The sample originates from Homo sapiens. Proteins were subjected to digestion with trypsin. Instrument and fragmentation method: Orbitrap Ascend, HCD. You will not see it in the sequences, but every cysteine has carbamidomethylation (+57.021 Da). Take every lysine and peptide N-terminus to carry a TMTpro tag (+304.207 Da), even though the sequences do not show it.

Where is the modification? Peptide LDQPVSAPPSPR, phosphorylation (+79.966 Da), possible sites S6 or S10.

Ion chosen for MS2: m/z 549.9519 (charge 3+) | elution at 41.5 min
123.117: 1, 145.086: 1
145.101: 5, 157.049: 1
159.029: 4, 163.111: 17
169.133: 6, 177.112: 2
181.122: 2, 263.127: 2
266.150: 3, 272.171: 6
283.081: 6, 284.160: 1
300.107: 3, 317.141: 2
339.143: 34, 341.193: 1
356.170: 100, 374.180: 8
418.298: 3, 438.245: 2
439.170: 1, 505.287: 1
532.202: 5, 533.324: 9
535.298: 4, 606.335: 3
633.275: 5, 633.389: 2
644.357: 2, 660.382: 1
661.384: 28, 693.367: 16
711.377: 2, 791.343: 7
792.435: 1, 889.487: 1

With the modification at S10, the peptide reads LDQPVSAPPS(+79.97)PR. What is seen for y5²⁺ at 317.141, y3 at 439.170 and y5 at 633.275 fits S10 and does not fit S6.

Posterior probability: 99%
Fragment ions:
272.17	y2
439.17	y3
633.28	y5
317.14	y5²⁺
791.34	y7
418.30	b1
533.32	b2
661.38	b3
341.19	y3-H3PO4
438.25	y4-H3PO4
535.30	y5-H3PO4
606.34	y6-H3PO4
693.37	y7-H3PO4
792.44	y8-H3PO4
889.49	y9-H3PO4
644.36	b3-NH3
633.39	a3
266.15	internal APP
284.16	internal PVS